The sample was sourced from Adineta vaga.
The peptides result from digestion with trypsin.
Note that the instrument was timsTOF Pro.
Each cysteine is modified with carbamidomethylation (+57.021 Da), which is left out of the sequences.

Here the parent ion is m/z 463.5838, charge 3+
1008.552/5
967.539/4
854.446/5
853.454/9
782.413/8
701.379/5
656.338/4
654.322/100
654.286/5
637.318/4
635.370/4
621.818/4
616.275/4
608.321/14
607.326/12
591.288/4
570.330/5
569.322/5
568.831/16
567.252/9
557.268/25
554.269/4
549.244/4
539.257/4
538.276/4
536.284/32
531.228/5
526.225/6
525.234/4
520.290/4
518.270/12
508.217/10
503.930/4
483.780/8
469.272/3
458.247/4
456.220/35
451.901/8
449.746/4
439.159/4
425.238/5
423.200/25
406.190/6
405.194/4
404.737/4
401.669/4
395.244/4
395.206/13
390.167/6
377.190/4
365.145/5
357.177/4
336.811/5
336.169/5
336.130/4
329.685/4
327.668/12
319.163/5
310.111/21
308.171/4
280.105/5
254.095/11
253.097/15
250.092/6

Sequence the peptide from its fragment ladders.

The precursor m/z of 463.5838 at charge 3+ translates to a neutral mass of 1387.730 Da.

y ions read from the C-terminal end; the starting point is water plus a proton (19.018):
y(n) 319.163: +300.145 = a stretch of undetermined residues
y(n) 456.220: +137.057 = H
y(n) 557.268: +101.048 = T
y(n) 654.322: +97.054 = P
y(n) 782.413: +128.091 = K
y(n) 853.454: +71.041 = A
From the last y ion to the intact peptide (MH+): 535.28 = a stretch of undetermined residues

The b-ion series, read from the N-terminus, with a start of 1.007 (one proton):
b2 253.097: +252.090 = a mass that would fit D + H
b3 310.111: +57.014 = G
b4 423.200: +113.089 = L/I
b5 536.284: +113.084 = L/I
b6 607.326: +71.042 = A

Partial sequence: <252.090>GLLAKPTH<300.145>. I and L are not distinguished.

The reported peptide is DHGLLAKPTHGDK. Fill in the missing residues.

- DH: calculated 252.086, observed 252.090
- GDK: calculated 300.143, observed 300.145
Calculated mass 1387.721 Da; observed 1387.730 Da.

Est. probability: 0.99
Ion assignments:
- b2, 253.097
- int(HGL), 308.171
- b3, 310.111
- y3, 319.163
- y6++, 327.668
- int(PTH), 336.169
- a4, 395.206
- b4-H2O, 405.194
- b4, 423.200
- y12+++, 425.238
- y4, 456.220
- b9-H2O++, 458.247
- y9++, 483.780
- int(PTHGD), 508.217
- b5-H2O, 518.270
- b5, 536.284
- y5-H2O, 539.257
- y5, 557.268
- y11++, 568.831
- b6, 607.326
- b12++, 621.818
- y6, 654.322
- y7, 782.413
- y8, 853.454